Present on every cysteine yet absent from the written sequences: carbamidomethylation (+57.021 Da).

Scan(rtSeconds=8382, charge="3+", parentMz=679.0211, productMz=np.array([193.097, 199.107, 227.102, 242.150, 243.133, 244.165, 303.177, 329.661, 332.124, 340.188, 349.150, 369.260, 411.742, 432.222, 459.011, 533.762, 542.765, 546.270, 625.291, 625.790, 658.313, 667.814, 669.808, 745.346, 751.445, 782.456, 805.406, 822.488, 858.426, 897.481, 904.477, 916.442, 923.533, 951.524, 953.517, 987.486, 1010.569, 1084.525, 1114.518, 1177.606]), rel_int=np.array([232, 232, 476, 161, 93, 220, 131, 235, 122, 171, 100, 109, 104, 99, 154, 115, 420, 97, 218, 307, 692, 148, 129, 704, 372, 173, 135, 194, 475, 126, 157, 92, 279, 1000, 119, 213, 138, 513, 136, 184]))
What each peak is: y2 303.177 | y3 432.222 | y5 658.313 | y5^2 329.661 | y6 745.346 | y7 858.426 | y9 1084.525 | y9^2 542.765 | b3 369.260 | b7 751.445 | b8 822.488 | b8^2 411.742 | b9 951.524 | y9-H2O^2 533.762 | a9 923.533 | int. EP-CO 199.107 | int. EP 227.102 | int. EL 243.133 | int. PEL 340.188
Candidate peptides:
#1 VLRPGLDAEPELSPEEQR	confident
Mods: none; Precursor error: +1.6 ppm; Share of listed intensity explained: 66%; Source protein: Protein cholesin (CHLSN, Q9BRJ6); Location: 47-64; Order taken from the database: V1-R3, P4-D7, P10-E11, P14-E15, Q17-R18

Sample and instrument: Sample origin: Homo sapiens. Fragmentation technique: HCD.